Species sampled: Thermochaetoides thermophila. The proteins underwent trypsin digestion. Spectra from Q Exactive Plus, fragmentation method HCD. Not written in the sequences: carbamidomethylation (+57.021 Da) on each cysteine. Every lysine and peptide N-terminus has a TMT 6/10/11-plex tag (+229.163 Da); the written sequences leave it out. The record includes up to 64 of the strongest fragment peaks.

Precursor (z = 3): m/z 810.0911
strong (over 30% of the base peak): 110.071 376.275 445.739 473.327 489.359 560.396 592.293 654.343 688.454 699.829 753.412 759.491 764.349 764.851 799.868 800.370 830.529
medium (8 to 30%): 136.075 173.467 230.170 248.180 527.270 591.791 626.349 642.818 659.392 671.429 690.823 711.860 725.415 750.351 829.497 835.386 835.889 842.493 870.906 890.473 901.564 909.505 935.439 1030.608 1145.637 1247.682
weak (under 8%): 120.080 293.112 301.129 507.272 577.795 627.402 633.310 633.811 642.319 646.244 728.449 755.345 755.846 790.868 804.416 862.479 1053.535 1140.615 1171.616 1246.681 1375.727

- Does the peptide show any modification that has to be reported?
  No, nothing to report.

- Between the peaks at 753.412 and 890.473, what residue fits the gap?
  The step is 137.061; histidine (H) has residue mass 137.059 and matches it.

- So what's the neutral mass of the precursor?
  2427.251 Da, where the mass equals 3 times (m/z − 1.00728).

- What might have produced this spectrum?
  GYGFVHYETDEAAAQAIK
Match probability: 99%
Other candidates: -

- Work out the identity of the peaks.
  [(376.275, "y(1)"), (489.359, "y(2)"), (560.396, "y(3)"), (688.454, "y(4)"), (759.491, "y(5)"), (830.529, "y(6)"), (901.564, "y(7)"), (1030.608, "y(8)"), (1145.637, "y(9)"), (1246.681, "y(10)"), (1375.727, "y(11)"), (507.272, "b(3)"), (654.343, "b(4)"), (753.412, "b(5)"), (890.473, "b(6)"), (445.739, "b(6)²⁺"), (1053.535, "b(7)"), (527.270, "b(7)²⁺"), (591.791, "b(8)²⁺"), (642.319, "b(9)²⁺"), (699.829, "b(10)²⁺"), (764.349, "b(11)²⁺"), (799.868, "b(12)²⁺"), (835.386, "b(13)²⁺"), (870.906, "b(14)²⁺"), (671.429, "y(4)-NH3"), (633.310, "b(9)-H2O²⁺"), (690.823, "b(10)-H2O²⁺"), (755.345, "b(11)-H2O²⁺"), (790.868, "b(12)-H2O²⁺"), (626.349, "a(4)"), (725.415, "a(5)"), (862.479, "a(6)"), (804.416, "prec-NH3³⁺"), (293.112, "int. YE"), (301.129, "int. HY"), (110.071, "H immonium"), (120.080, "F immonium"), (136.075, "Y immonium"), (230.170, "whole tag"), (592.293, "b(8)²⁺ 13C"), (633.811, "b(9)-H2O²⁺ 13C"), (755.846, "b(11)-H2O²⁺ 13C"), (764.851, "b(11)²⁺ 13C"), (800.370, "b(12)²⁺ 13C"), (835.889, "b(13)²⁺ 13C"), (1247.682, "y(10) 13C")]

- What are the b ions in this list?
  b3, b4, b5, b6, b7, b8, b9, b10, b11, b12, b13 and b14.

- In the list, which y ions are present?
  y1, y2, y3, y4, y5, y6, y7, y8, y9, y10 and y11.